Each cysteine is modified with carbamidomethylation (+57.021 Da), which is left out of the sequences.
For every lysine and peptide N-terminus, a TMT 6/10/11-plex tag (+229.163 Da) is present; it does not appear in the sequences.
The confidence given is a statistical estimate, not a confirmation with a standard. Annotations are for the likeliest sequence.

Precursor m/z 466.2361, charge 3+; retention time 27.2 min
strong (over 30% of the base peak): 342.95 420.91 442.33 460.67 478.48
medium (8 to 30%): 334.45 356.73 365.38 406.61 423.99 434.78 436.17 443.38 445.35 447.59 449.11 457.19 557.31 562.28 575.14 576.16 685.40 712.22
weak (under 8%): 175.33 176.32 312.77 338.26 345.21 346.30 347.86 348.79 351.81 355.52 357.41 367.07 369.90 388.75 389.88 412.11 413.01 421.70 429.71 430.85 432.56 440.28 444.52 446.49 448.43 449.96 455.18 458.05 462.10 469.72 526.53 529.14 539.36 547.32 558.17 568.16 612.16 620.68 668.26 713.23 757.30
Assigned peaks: y6²⁺ = 342.95; y3 = 345.21; b4²⁺ = 356.73; b5²⁺ = 420.91; y4 = 442.33; y4 isotope = 443.38; precursor-H2O³⁺ = 460.67; b6²⁺ = 478.48; y5 or b3-H2O = 557.31; b8²⁺ = 562.28; b3 = 575.14; b3 isotope = 576.16; y6 = 685.40; b4 = 712.22; b4 isotope = 713.23
Peptide: GCQHQDPAVR
Confidence: 0.99
Other contenders: nothing close
Precursor mass error: -1.1 ppm | Measured neutral mass: 1395.686 Da | Residues whose order the peaks leave open: G1-Q3, V9-R10

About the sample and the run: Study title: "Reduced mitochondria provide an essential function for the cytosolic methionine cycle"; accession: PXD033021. This sample is of Paratrimastix pyriformis origin. The sample: material: cells; tmt channels: differential centrifugation subcellular fractions (LOPIT). The peptides come from proteins digested with trypsin. Instrument: Orbitrap Fusion (fragmentation by CID). Low-resolution MS/MS; allow 0.5 m/z on fragment masses.